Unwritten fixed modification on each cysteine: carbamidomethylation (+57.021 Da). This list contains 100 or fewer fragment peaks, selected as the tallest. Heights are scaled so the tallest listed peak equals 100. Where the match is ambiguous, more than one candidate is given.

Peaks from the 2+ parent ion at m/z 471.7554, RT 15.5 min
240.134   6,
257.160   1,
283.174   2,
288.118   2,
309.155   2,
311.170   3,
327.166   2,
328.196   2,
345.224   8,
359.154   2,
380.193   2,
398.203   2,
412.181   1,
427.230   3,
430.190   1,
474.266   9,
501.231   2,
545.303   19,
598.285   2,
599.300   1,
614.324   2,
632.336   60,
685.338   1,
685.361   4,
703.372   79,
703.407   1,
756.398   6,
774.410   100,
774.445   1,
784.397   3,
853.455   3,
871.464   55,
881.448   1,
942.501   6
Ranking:
1. APAASAEAVR (99%)
Modifications: none
Chemical formula: C39H67N13O14
Monoisotopic mass: 941.4930 Da
Matched intensity: 96%
Bonds covered: 7 of 9
Source protein: 2-oxoglutarate dehydrogenase E1 component (sucA, A0A0H3C4B5)
Taxon: Caulobacter vibrioides
Labelled peaks: 240.134 = b3; 257.160 = y2-NH3; 283.174 = a4; 288.118 = int SAE; 311.170 = b4; 327.166 = int PAAS; 328.196 = y3-NH3; 345.224 = y3; 359.154 = int ASAE; 380.193 = b5-H2O; 398.203 = b5; 427.230 = y9-H2O^2; 474.266 = y4; 545.303 = y5; 598.285 = b7; 614.324 = y6-H2O; 632.336 = y6; 685.361 = y7-H2O; 703.372 = y7; 756.398 = y8-H2O; 774.410 = y8; 853.455 = y9-H2O; 871.464 = y9; 942.501 = precursor

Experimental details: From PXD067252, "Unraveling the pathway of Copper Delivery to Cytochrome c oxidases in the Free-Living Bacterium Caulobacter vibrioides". Taxonomy: Caulobacter vibrioides NA1000. The peptides result from digestion with trypsin. Note that the instrument was timsTOF Pro.